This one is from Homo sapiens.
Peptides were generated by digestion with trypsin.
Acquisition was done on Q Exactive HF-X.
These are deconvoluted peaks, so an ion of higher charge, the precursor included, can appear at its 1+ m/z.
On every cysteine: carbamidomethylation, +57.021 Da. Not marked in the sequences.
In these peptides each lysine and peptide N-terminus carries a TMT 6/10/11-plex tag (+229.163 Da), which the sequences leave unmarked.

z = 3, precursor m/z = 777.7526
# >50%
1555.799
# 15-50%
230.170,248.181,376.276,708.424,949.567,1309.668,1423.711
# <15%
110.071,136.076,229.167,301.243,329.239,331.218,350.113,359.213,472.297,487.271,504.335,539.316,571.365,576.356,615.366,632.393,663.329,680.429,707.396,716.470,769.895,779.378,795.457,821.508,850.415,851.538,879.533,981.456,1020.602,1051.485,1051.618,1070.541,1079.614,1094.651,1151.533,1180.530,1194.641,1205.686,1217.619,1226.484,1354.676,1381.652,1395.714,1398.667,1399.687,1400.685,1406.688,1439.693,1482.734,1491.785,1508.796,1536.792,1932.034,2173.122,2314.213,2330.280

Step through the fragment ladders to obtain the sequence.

The precursor at m/z 777.7526 with charge 3+ has a neutral mass of 2330.236 Da.

From the C-terminus, the y series, with water plus one proton (19.018) as its origin:
y1 376.276: +357.258 = K(+229.16)
y2 504.335: +128.059 = Q
y3 632.393: +128.058 = Q
y4 795.457: +163.064 = Y
Step from the last y ion to MH+: 1535.79 = an unread stretch

Beginning at a proton (1.007), read the b ions from the N-terminus:
b2 716.470: +715.463 = a mass that would fit E + K(+229.16), after taking off the terminal +229.16
b3 879.533: +163.063 = Y
b5 1079.614: +200.081 = a mass that would fit A + E
b6 1194.641: +115.027 = D
b7 1309.668: +115.027 = D
b8 1423.711: +114.043 = N
b9 1536.792: +113.081 = L/I

These singly charged ions give only part of the sequence: (715.463 Da)Y(200.081 Da)DDNLYQQK. L = Leu or Ile.

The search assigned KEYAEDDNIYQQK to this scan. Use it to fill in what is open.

Gap 715.463 -> (+229.16)-K(+229.16)E (715.463)
Gap 200.081 -> AE (200.080)
Peptide mass: 2330.236 Da (calculated).

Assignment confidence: fairly confident, 95%
Marked peaks: 1423.711: b8; 1309.668: b7; 230.170: whole tag; 376.276: y1; 795.457: y4; 1194.641: b6; 504.335: y2; 632.393: y3; 1536.792: b9; 1395.714: a8; 716.470: b2; 1508.796: a9; 1079.614: b5; 615.366: y3-NH3; 1406.688: b8-NH3; 136.076: immonium Y; 879.533: b3; 851.538: a3; 1051.618: a5